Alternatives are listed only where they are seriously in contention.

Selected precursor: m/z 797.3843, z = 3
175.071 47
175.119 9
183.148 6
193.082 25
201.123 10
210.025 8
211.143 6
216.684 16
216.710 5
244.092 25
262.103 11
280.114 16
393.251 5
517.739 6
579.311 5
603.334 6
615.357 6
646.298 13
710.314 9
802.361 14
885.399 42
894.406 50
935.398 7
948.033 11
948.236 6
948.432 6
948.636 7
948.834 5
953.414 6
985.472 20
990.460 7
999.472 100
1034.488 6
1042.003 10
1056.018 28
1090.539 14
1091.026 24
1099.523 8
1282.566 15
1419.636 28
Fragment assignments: y2-H2O (175.071) | int PL-CO (183.148) | y2 (193.082) | int VT (201.123) | int PL (211.143) | y3-H2O (262.103) | y3 (280.114) | b10-H2O^2+ (517.739) | int PSPSPL (579.311) | y6 (603.334) | b6 (646.298) | b13^2+ (710.314) | b15^2+ (802.361) | b17-H2O^2+ (885.399) | b17^2+ (894.406) | b9-H2O (935.398) | b9 (953.414) | b19-H2O^2+ (990.460) | b19^2+ (999.472) | b20^2+ (1056.018) | b21-NH3^2+ (1091.026) | b21^2+ (1099.523) | b12 (1282.566) | b13 (1419.636)
Assignment: RSAAEMYGSVTEHPSPSPLLSSS
How sure: strong
Alternative assignments: nothing close
Calculated mass: 2389.1220 Da
Precursor error: +3.8 ppm
Share of listed intensity explained: 75%
Backbone bonds with an ion: 9 of 22
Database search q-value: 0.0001
Protein match: Heterogeneous nuclear ribonucleoproteins C1/C2 (HNRNPC, P07910)
Cleavage: one end was not made by the enzyme
Order not fixed by the main ion series: R1-M6, Y7-S9, V10-E12, P14-S15, P16-S17, P18-L19

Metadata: The biological material was derived from Homo sapiens. Proteolysis: trypsin.